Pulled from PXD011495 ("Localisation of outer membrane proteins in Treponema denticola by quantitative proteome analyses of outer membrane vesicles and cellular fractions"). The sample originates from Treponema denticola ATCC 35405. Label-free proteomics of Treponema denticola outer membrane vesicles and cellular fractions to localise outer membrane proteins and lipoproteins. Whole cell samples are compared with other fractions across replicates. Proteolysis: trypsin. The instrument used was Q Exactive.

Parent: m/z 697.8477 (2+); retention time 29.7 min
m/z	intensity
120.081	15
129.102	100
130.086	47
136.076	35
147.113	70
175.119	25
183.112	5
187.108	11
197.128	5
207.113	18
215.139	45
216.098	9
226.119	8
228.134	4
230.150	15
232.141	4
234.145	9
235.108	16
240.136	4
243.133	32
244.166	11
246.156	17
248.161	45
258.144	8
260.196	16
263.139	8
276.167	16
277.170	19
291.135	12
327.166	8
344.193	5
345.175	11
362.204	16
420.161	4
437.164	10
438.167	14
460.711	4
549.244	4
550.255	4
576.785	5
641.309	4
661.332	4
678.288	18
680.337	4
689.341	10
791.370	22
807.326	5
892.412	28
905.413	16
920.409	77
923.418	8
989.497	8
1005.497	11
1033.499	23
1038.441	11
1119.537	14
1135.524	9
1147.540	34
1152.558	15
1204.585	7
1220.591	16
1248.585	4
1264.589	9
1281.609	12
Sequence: IEYNRDEINTK
Confidence: almost certain
Other possibilities: n/a
Modified residues: none; Molecular formula: C59H95N17O22; Calculated monoisotopic mass: 1393.6838 Da; Backbone bonds with an ion: 8 of 10; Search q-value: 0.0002; Measured neutral mass: 1393.681 Da
Identified fragments:
120.081	15	?
129.102	100	y1-H2O
130.086	47	y1-NH3
136.076	35	immonium Y
147.113	70	y1
175.119	25	?
183.112	5	?
187.108	11	?
197.128	5	?
207.113	18	?
215.139	45	a2
216.098	9	internal NT
226.119	8	?
228.134	4	internal IN
230.150	15	y2-H2O
232.141	4	?
234.145	9	?
235.108	16	?
240.136	4	?
243.133	32	b2
244.166	11	?
246.156	17	?
248.161	45	y2
258.144	8	?
260.196	16	?
263.139	8	?
276.167	16	?
277.170	19	?
291.135	12	?
327.166	8	?
344.193	5	y3-H2O
345.175	11	y3-NH3
362.204	16	y3
420.161	4	?
437.164	10	?
438.167	14	?
460.711	4	b7 2+
549.244	4	internal YNRD
550.255	4	?
576.785	5	y9 2+
641.309	4	y10 2+
661.332	4	?
678.288	18	?
680.337	4	?
689.341	10	p-NH3 2+
791.370	22	b6
807.326	5	?
892.412	28	a7
905.413	16	?
920.409	77	b7
923.418	8	?
989.497	8	y8
1005.497	11	a8
1033.499	23	b8
1038.441	11	?
1119.537	14	a9
1135.524	9	?
1147.540	34	b9
1152.558	15	y9
1204.585	7	?
1220.591	16	a10
1248.585	4	b10
1264.589	9	y10-NH3
1281.609	12	y10